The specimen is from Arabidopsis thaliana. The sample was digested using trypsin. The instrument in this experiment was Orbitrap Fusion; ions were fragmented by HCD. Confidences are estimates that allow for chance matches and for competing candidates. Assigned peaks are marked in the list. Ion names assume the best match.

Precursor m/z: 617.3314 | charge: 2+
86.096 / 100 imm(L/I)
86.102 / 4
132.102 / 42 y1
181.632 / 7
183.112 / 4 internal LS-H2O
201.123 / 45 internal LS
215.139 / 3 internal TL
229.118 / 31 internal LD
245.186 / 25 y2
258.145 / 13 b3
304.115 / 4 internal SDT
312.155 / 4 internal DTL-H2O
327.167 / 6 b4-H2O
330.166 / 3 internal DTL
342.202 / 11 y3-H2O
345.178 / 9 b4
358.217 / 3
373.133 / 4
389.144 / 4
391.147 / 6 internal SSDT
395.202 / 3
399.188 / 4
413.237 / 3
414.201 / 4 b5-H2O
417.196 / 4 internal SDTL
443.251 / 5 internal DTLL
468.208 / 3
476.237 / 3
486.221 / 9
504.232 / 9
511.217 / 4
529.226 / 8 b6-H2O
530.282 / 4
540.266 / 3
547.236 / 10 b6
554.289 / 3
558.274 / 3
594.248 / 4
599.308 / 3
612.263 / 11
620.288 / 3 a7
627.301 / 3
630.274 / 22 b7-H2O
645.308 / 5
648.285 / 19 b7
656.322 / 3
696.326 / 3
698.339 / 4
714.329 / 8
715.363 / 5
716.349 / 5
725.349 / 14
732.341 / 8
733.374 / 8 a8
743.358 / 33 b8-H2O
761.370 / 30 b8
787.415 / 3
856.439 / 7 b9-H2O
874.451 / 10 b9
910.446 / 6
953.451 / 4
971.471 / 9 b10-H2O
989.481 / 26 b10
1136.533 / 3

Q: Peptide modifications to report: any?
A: None.

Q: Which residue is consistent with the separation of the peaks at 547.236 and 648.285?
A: With a residue mass of 101.048, threonine (T) matches the gap of 101.049.

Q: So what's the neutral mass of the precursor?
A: Evaluating 2 × (m/z − 1.00728) gives 1232.648 Da.

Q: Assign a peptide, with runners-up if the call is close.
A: SGLSSDTLLDIL (99%)

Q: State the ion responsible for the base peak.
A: It is imm(L/I) at m/z 86.096: the immonium ion of leucine or isoleucine.

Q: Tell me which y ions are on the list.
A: y1 and y2.

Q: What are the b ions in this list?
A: b3, b4, b6, b7, b8, b9 and b10.